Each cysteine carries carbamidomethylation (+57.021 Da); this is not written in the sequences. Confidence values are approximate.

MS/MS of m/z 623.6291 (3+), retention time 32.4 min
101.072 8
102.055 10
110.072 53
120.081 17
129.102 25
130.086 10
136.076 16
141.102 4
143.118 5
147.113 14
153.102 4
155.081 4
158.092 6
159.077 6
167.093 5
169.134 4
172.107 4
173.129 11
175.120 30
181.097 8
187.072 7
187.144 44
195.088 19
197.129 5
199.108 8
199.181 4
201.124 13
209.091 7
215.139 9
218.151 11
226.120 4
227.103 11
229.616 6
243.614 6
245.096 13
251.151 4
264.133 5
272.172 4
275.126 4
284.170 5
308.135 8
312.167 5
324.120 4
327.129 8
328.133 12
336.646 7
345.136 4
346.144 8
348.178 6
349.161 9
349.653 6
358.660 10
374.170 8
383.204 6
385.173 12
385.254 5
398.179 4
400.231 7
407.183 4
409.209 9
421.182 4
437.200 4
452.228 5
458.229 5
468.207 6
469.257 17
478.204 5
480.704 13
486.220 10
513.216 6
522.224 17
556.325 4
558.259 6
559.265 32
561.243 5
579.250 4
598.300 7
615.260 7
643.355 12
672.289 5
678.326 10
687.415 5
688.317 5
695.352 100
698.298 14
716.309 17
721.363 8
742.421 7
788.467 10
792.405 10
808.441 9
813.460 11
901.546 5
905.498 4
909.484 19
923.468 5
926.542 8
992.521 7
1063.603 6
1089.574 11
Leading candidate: HGPGHETPM[Oxidation]TIPEFFR
Reliability: near certain, 99%
Mods: oxidation on M9; Elemental formula: C84H121N23O24S; Calculated monoisotopic mass: 1867.8676 Da; Precursor mass error: -1.1 ppm; Intensity explained: 60%; Cleavages seen: 12 of 15; From protein: Long-chain-fatty-acid--CoA ligase ACSBG2 (ACSBG2, Q5FVE4); Protein positions: 43-58; Taxon: Homo sapiens
Ion assignments:
  102.055 imm. E
  110.072 imm. H
  120.081 imm. F
  155.081 internal GP
  158.092 y1-17
  167.093 a2
  175.120 y1
  181.097 internal TP-18
  187.144 internal TI-28
  195.088 b2
  197.129 internal TI-18
  199.108 internal TP
  209.091 internal PE-18
  215.139 internal TI
  227.103 internal PE
  243.614 b5(2+)
  245.096 internal PM[Oxidation]
  308.135 b6(2+)
  328.133 internal TPM[Oxidation]-18
  346.144 internal TPM[Oxidation]
  348.178 y5(2+)
  349.161 b4
  349.653 b7-18(2+)
  358.660 b7(2+)
  374.170 internal PEF
  398.179 b8-18(2+)
  407.183 b8(2+)
  421.182 internal PGHE
  452.228 y3-17
  458.229 a5
  468.207 b5-18
  469.257 y3
  480.704 b9(2+)
  486.220 b5
  522.224 b10-18(2+)
  598.300 y4
  615.260 b6
  678.326 y5-17
  688.317 a7
  695.352 y5
  698.298 b7-18
  716.309 b7
  808.441 y6
  909.484 y7
  992.521 y8-64
  1089.574 y9-64

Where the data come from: Sample from Homo sapiens. Digested with trypsin. Ions fragmented via HCD.